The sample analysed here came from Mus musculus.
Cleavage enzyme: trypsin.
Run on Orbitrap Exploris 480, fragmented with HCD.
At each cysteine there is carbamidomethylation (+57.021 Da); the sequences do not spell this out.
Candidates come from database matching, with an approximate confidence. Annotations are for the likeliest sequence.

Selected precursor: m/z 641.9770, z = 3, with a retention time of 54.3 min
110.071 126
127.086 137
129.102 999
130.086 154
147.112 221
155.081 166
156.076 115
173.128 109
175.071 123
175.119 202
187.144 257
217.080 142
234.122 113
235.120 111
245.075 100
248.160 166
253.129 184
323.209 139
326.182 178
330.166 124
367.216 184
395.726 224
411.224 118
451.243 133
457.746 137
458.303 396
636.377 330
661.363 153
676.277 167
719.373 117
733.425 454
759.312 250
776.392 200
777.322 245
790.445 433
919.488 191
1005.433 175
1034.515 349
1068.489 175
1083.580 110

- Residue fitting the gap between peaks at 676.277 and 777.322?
  The two peaks differ by 101.045; this matches threonine (T), residue mass 101.048.

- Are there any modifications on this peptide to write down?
  No modification to report.

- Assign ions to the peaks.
  147.112 -> y1 +K, 248.160 -> y2 +T, 411.224 -> y3 +Y, 636.377 -> y5 +PK, 733.425 -> y6 +P, 367.216 -> y6 2+, 790.445 -> y7 +G, 395.726 -> y7 2+, 919.488 -> y8 +E, 1034.515 -> y9 +D, 676.277 -> b6, 777.322 -> b7 +T, 1005.433 -> b9 +LD, 129.102 -> y1-H2O, 130.086 -> y1-NH3, 451.243 -> y8-H2O 2+, 759.312 -> b7-H2O, 175.071 -> a2, 127.086 -> GP-CO internal, 155.081 -> GP internal, 217.080 -> SE internal, 245.075 -> DE internal, 323.209 -> PPK internal, 330.166 -> TLD internal

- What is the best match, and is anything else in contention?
  DSKSEETLDEGPPKYTK, almost certain

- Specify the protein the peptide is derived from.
  Peptidyl-prolyl cis-trans isomerase FKBP3 (Fkbp3, Q62446), residues 97 to 113.

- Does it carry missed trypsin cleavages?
  2 skipped, after K3 and K14.

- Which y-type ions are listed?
  y1, y2, y3, y5, y6, y7, y8 and y9.